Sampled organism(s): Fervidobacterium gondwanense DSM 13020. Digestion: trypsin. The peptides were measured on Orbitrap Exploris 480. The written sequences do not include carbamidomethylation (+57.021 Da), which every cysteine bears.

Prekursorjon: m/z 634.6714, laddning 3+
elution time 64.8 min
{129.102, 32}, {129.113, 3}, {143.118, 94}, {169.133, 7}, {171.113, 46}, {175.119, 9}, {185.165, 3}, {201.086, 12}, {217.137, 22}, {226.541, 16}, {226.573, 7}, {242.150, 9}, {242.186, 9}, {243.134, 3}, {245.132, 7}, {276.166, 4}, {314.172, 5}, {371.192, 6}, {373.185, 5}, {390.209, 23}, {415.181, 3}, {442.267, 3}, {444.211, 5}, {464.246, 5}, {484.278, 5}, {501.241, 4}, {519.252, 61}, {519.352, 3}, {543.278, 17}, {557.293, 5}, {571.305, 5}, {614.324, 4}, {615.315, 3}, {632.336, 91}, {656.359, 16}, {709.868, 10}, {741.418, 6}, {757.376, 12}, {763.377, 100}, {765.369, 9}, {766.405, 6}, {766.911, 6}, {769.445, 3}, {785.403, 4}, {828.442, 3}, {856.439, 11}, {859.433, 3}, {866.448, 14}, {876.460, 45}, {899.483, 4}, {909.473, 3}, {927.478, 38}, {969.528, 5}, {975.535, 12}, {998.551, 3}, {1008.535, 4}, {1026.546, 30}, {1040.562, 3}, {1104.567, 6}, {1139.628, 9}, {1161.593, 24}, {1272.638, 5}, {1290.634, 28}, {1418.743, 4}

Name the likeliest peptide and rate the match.
AVAELKEGEVLMLENTR
Confidence: 99%

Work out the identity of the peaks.
mz,ion
763.377,y6
143.118,a2
632.336,y5
519.252,y4
171.113,b2
876.460,y7
927.478,b9
1026.546,b10
1290.634,y11
1161.593,y10
390.209,y3
217.137,int(LM-CO)
866.448,y15^2
975.535,y8
201.086,int(AE)
709.868,y12^2
242.186,int(LK)
175.119,y1
1139.628,b11
242.150,b3
245.132,int(LM)
741.418,b7
766.911,y13^2+i
371.192,b4
1104.567,y9
766.405,y13^2
484.278,b5
314.172,int(AEL)
444.211,int(KEGE)
464.246,b9^2
373.185,y3-NH3
614.324,y5-H2O
899.483,a9
501.241,y4-H2O
1008.535,b10-H2O
276.166,y2
859.433,y7-NH3
998.551,a10
615.315,y5-NH3
909.473,b9-H2O
243.134,int(EL)
415.181,int(EGEV)
442.267,int(AELK)
129.113,imm. R

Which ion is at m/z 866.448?
The signal at m/z 866.448 is annotated y15^2: the last 15 residues (AELKEGEVLMLENTR), charge 2+.

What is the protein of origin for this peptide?
Phosphoglycerate kinase (pgk, A0A1M7T5Y9), residues 102 to 118.

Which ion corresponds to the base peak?
m/z 763.377 is identified as y6, representing the last 6 residues (MLENTR), charge 1+.